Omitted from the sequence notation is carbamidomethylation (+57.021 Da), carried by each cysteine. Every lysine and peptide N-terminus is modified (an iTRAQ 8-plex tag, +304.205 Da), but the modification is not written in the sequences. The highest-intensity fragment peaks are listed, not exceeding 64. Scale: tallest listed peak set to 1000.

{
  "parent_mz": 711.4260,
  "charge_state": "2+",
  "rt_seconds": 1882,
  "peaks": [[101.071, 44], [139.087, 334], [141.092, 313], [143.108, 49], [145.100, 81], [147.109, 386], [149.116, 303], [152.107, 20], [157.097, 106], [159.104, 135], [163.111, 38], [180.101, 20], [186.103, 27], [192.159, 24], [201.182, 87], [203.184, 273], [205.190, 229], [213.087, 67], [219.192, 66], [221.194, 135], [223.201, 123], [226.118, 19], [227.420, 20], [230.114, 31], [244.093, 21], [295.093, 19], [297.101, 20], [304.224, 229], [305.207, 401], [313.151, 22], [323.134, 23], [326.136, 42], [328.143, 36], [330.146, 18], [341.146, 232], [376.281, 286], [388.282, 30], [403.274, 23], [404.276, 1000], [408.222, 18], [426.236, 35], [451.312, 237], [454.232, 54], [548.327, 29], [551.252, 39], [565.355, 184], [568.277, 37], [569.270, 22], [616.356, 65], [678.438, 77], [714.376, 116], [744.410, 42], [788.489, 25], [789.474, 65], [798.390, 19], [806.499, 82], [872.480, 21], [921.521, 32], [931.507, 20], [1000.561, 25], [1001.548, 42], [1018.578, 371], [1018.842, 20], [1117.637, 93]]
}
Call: VPDQLNK 99%
Calculated monoisotopic mass: 1420.8499 Da; Explained intensity: 42%; Backbone bonds with an ion: 6 of 6; Protein: Zona pellucida sperm-binding protein 3 (ZP3, A0A452FKU4); Protein's organism: Capra hircus; Neutral mass: 1420.837 Da; Order taken from the database: none
Labelled peaks:
| m/z | ion |
|---|---|
| 101.071 | immonium Q |
| 305.207 | intact tag |
| 376.281 | a1 |
| 404.276 | b1 |
| 451.312 | y1 |
| 548.327 | y2-17 |
| 565.355 | y2 |
| 616.356 | b3 |
| 678.438 | y3 |
| 744.410 | b4 |
| 788.489 | y4-18 |
| 789.474 | y4-17 |
| 806.499 | y4 |
| 921.521 | y5 |
| 1000.561 | y6-18 |
| 1001.548 | y6-17 |
| 1018.578 | y6 |

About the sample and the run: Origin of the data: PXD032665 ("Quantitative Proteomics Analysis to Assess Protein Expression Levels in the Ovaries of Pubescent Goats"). Organism: Capra hircus. Conditions of this sample: strain: Anhui white goat; material: ovary; itraq mix: prepubertal and pubertal ovaries. The enzyme used for digestion was trypsin. The instrument was Q Exactive HF.